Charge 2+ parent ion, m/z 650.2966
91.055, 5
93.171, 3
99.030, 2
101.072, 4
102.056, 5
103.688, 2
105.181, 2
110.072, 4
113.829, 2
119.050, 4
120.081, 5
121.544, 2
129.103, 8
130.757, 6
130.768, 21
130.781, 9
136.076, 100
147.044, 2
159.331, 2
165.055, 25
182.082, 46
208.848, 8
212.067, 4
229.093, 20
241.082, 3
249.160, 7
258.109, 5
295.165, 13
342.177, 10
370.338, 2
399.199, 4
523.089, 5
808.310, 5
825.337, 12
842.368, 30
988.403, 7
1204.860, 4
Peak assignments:
ion	m/z
y1	182.08
y2	295.17
b2	229.09
b3	342.18
b4	399.20
b8	842.37
b2-NH3	212.07
b8-NH3	825.34
b9-NH3	988.40
int(EQ)	258.11
imm. Q	101.07
imm. E	102.06
imm. Y	136.08
Call: NNIGGEQEYLY (prob. 0.99)
PTMs: none | Formula: C57H82N14O21 | Monoisotopic mass: 1298.5779 Da | Precursor error: +0.6 ppm | Share of listed intensity explained: 65% | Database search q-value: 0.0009 | Taxon: Homo sapiens | Residues the ladder does not order: G5-E8

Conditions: The sample analysed here came from Homo sapiens. The study sought tumor-specific antigens for an anti-leukemia vaccine by deep profiling of MHC class I-presented peptides from primary acute myeloid leukemia samples of 19 patients. Immunopeptidomes were searched against personalized canonical proteomes derived from each patient's RNA sequencing. One patient sample was expanded as a xenograft tumor in immunodeficient mice. Sample conditions: material: leukemic blasts; clinical group: acute myeloid leukemia; extract: MHC class I peptides. Enzyme: none (no digestion step). Run on Q Exactive HF.